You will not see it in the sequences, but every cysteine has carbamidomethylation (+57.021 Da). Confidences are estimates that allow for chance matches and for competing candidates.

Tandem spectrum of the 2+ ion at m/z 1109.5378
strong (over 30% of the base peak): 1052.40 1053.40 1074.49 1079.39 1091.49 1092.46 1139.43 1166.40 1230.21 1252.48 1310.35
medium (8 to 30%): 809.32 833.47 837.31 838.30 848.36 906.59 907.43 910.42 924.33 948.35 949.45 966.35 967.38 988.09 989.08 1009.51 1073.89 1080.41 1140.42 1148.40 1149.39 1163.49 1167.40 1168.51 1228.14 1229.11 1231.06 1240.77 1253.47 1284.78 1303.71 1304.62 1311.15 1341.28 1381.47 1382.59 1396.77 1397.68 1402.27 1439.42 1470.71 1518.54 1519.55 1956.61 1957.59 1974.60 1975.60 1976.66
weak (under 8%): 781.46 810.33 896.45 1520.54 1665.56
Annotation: 1052.40 (y_9); 1139.43 (y_10); 1252.48 (y_11); 1381.47 (y_12); 1518.54 (y_13); 1665.56 (y_14); 833.47 (y_14 2+); 837.31 (b_6); 966.35 (b_7); 1079.39 (b_8); 1166.40 (b_9); 948.35 (b_7-H2O); 1148.40 (b_9-H2O); 809.32 (a_6); 838.30 (b_6 13C); 967.38 (b_7 13C); 1053.40 (y_9 13C); 1080.41 (b_8 13C); 1140.42 (y_10 13C); 1149.39 (b_9-H2O 13C); 1167.40 (b_9 13C); 1253.47 (y_11 13C); 1382.59 (y_12 13C); 1519.55 (y_13 13C)
Leading candidate: ELYFFHELSPGSCFFLPK
ID confidence: confident, 99%
Mods: only the fixed ones
Theoretical neutral mass: 2217.0605 Da
Mass error: +0.2 ppm
Matched intensity: 47%
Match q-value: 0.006
Taxon: Homo sapiens
Observed mass: 2217.061 Da
Peptide ends: one end was not made by the enzyme
Residues the ladder does not order: E1-F4, P10-K18

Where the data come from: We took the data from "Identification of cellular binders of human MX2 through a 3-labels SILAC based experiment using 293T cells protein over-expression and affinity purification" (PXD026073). Organism(s): Homo sapiens. Recorded for this sample: strain: 293T; material: cell lysate; extract: streptavidin affinity purification. Enzymatic digestion was performed using trypsin. The experiment used LTQ Orbitrap Velos as its mass spectrometer. The fragment scans are low resolution (about ±0.5 m/z).